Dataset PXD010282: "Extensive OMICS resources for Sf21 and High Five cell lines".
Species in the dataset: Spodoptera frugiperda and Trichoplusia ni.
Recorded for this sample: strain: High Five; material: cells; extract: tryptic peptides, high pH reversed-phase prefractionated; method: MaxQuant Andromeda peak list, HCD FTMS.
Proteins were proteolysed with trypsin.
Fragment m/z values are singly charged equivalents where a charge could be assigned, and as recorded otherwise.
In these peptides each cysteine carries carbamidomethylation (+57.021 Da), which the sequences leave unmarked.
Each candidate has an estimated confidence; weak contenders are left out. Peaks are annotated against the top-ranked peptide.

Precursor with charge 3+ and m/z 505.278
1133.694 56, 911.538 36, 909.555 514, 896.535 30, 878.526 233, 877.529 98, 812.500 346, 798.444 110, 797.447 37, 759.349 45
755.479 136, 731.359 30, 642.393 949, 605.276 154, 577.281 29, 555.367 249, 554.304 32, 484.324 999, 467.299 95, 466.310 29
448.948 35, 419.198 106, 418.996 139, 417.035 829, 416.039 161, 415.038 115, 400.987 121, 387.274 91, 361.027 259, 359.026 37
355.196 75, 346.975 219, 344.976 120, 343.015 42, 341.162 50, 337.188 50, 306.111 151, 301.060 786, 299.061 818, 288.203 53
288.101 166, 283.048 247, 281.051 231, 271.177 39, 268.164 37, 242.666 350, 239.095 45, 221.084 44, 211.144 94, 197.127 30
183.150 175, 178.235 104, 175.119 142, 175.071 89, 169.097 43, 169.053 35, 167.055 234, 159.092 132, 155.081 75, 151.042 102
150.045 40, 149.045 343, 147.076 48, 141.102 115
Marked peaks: 175.119 [y1+ +R], 288.203 [y2+ +I], 387.274 [y3+ +V], 484.324 [y4+ +P], 242.666 [y4++], 555.367 [y5+ +A], 642.393 [y6+ +S], 755.479 [y7+ +L], 812.500 [y8+ +G], 909.555 [y9+ +P], 175.071 [b2+ +SS], 306.111 [b3+ +M], 419.198 [b4+ +L], 605.276 [b5+ +W], 759.349 [b7+ +PG], 271.177 [y2-NH3+], 467.299 [y4-NH3+], 288.101 [b3-H2O+], 147.076 [a2+], 577.281 [a5+], 731.359 [a7+], 141.102 [int(AP-CO)], 155.081 [int(PG)], 169.097 [int(AP)], 197.127 [int(PV)], 268.164 [int(PGL)], 341.162 [int(WPG)], 355.196 [int(PGLS)], 159.092 [W immonium]
Possible sequences: {"SSMLWPGLSAPVIR": 0.99}
Molecular formula: C69H112N18O18S; Observed mass: 1512.812 Da